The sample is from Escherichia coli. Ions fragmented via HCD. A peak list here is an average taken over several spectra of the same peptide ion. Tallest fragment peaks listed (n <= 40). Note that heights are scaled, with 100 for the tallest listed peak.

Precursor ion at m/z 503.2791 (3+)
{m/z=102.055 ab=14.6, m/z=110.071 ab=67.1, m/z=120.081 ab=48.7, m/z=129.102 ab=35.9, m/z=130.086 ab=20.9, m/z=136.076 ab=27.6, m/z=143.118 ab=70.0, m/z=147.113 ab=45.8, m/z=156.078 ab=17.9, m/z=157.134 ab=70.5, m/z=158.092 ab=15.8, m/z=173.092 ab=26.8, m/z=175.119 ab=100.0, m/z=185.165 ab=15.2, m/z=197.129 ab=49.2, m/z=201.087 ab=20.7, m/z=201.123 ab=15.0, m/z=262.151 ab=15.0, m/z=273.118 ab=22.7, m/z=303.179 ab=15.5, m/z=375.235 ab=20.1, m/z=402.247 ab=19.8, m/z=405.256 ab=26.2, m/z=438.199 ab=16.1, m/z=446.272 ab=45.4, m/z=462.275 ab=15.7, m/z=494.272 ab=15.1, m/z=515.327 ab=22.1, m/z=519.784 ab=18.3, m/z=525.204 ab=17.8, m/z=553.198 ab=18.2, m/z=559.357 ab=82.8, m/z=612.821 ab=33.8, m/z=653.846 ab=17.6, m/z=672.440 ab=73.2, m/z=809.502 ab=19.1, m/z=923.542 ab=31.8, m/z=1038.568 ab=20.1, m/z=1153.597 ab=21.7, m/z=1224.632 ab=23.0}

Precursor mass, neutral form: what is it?
Computed: 1506.815 Da. Method: (m/z − 1.00728) × 3.

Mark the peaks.
110.071 [immonium H], 157.134 [a2], 158.092 [y1-NH3], 175.119 [y1], 201.123 [int LS], 262.151 [y2], 375.235 [y3], 405.256 [y7 2+], 446.272 [y4], 462.275 [y9 2+], 519.784 [y10 2+], 559.357 [y5], 612.821 [y12 2+], 653.846 [y13-NH3 2+], 672.440 [y6], 809.502 [y7], 923.542 [y9], 1038.568 [y10], 1153.597 [y11], 1224.632 [y12]

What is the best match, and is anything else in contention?
IAVADDGGHLLALSR [0.99]

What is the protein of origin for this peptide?
Protein GlcG (glcG, P0AEQ1), residues 32 to 46.

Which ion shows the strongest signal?
Identity of m/z 175.119: y1 - the last residue (R), charge 1+.